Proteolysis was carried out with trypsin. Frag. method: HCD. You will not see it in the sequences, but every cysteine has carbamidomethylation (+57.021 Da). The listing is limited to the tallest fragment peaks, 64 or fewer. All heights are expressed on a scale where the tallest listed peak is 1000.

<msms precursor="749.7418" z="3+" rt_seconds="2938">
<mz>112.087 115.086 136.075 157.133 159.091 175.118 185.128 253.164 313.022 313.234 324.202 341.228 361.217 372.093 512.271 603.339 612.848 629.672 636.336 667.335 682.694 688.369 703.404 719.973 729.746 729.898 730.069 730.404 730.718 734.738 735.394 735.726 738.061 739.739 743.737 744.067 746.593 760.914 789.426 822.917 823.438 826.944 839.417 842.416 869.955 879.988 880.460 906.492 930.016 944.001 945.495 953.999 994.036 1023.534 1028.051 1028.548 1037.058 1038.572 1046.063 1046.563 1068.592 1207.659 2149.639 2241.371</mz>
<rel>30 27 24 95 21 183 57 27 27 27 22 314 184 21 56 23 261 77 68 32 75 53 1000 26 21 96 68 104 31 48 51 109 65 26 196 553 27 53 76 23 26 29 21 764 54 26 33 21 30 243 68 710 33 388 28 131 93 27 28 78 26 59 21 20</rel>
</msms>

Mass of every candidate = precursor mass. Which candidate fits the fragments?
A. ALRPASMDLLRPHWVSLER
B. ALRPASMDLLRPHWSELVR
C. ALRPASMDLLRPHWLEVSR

The peptide is ALRPASMDLLRPHWLEVSR (C). In terms of matched b and y ions, the counts are 16 for A, 16 for B and 18 for C.

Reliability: 0.99
Explained peaks:
* 175.118 = y1
* 361.217 = y3
* 603.339 = y5
* 789.426 = y6
* 1023.534 = y8
* 512.271 = y8^2+
* 703.404 = y11^2+
* 760.914 = y12^2+
* 869.955 = y14^2+
* 953.999 = y16^2+
* 636.336 = y16^3+
* 688.369 = y17^3+
* 185.128 = b2
* 341.228 = b3
* 842.416 = b8
* 1068.592 = b10
* 612.848 = b11^2+
* 729.898 = b13^2+
* 944.001 = b16^2+
* 1037.058 = b18^2+
* 945.495 = y16-NH3^2+
* 324.202 = b3-NH3
* 1207.659 = b11-NH3
* 1028.051 = b18-H2O^2+
* 1028.548 = b18-NH3^2+
* 157.133 = a2
* 313.234 = a3
* 743.737 = parent-H2O^3+
* 744.067 = parent-NH3^3+
* 112.087 = immonium R-NH3
* 159.091 = immonium W
* 730.404 = b13^2+ 13C